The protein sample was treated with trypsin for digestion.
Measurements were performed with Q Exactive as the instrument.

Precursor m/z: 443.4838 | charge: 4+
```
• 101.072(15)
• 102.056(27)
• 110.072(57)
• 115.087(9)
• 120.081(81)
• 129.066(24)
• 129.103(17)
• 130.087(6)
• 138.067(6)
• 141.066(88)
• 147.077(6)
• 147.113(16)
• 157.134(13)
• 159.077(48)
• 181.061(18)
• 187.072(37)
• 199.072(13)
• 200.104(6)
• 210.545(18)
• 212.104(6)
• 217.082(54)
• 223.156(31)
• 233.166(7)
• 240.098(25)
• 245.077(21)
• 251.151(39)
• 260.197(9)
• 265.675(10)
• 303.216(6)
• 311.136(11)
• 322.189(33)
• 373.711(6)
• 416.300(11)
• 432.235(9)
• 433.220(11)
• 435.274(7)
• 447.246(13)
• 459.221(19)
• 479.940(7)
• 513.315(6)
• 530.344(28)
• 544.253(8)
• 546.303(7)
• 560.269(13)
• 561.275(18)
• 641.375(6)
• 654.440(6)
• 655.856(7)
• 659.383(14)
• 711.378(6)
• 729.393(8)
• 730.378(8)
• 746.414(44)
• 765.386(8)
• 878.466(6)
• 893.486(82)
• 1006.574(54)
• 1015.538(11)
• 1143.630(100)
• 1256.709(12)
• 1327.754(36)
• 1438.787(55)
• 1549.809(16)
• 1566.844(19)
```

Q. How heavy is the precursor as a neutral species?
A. From (m/z − 1.00728) × 4 we get 1769.906 Da.

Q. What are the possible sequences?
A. ADEQAIHIFSENLRK
Match probability: 0.99

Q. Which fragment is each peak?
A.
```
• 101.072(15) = imm. Q
• 102.056(27) = imm. E
• 110.072(57) = imm. H
• 115.087(9) = unassigned
• 120.081(81) = imm. F
• 129.066(24) = unassigned
• 129.103(17) = y1-H2O
• 130.087(6) = y1-NH3
• 138.067(6) = unassigned
• 141.066(88) = unassigned
• 147.077(6) = unassigned
• 147.113(16) = y1
• 157.134(13) = unassigned
• 159.077(48) = a2
• 181.061(18) = unassigned
• 187.072(37) = b2
• 199.072(13) = internal-SE-H2O
• 200.104(6) = internal-QA
• 210.545(18) = unassigned
• 212.104(6) = unassigned
• 217.082(54) = internal-SE
• 223.156(31) = internal-IH-CO
• 233.166(7) = unassigned
• 240.098(25) = unassigned
• 245.077(21) = internal-DE
• 251.151(39) = internal-IH
• 260.197(9) = unassigned
• 265.675(10) = y4²⁺
• 303.216(6) = y2
• 311.136(11) = unassigned
• 322.189(33) = internal-AIH
• 373.711(6) = y6²⁺
• 416.300(11) = y3
• 432.235(9) = unassigned
• 433.220(11) = unassigned
• 435.274(7) = internal-AIHI
• 447.246(13) = y7²⁺
• 459.221(19) = unassigned
• 479.940(7) = unassigned
• 513.315(6) = y4-NH3
• 530.344(28) = y4
• 544.253(8) = unassigned
• 546.303(7) = unassigned
• 560.269(13) = unassigned
• 561.275(18) = unassigned
• 641.375(6) = y5-H2O
• 654.440(6) = unassigned
• 655.856(7) = unassigned
• 659.383(14) = y5
• 711.378(6) = unassigned
• 729.393(8) = y6-NH3
• 730.378(8) = unassigned
• 746.414(44) = y6
• 765.386(8) = unassigned
• 878.466(6) = unassigned
• 893.486(82) = y7
• 1006.574(54) = y8
• 1015.538(11) = unassigned
• 1143.630(100) = y9
• 1256.709(12) = y10
• 1327.754(36) = y11
• 1438.787(55) = y12-NH3
• 1549.809(16) = unassigned
• 1566.844(19) = y13-H2O
```

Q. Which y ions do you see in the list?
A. y1, y2, y3, y4, y5, y6, y7, y8, y9, y10 and y11.

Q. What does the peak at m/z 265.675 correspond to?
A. The peak at m/z 265.675 comes from y4²⁺, that is, the last 4 residues (NLRK), charge 2+.